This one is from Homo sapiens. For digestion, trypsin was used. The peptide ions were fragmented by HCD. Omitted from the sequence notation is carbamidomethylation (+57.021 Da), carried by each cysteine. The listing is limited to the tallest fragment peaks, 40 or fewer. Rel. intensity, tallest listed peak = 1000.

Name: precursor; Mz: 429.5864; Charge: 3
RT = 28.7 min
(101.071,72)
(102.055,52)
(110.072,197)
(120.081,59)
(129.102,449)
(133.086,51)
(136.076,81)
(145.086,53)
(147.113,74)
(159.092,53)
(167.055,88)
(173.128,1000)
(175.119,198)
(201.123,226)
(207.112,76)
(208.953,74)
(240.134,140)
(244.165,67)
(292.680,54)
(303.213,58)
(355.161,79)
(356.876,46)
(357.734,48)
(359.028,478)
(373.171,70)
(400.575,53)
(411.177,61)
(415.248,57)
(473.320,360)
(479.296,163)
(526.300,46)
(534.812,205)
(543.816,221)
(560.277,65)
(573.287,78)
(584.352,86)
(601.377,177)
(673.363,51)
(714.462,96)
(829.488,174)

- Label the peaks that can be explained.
  * 175.119 = y1 +R
* 303.213 = y2 +K
* 473.320 = y4 +GL
* 601.377 = y5 +Q
* 714.462 = y6 +I
* 357.734 = y6(2+)
* 829.488 = y7 +D
* 415.248 = y7(2+)
* 479.296 = y8(2+) +K
* 543.816 = y9(2+) +E
* 400.575 = y10(3+) +L
* 201.123 = b2 +SL
* 573.287 = b5 +EKD
* 584.352 = y5-NH3
* 292.680 = y5-NH3(2+)
* 534.812 = y9-H2O(2+)
* 173.128 = a2
* 355.161 = internal EKD-H2O
* 373.171 = internal EKD
* 101.071 = Imm-Q
* 102.055 = Imm-E

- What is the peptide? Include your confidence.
  SLEKDIQGLKR
Conf.: 0.99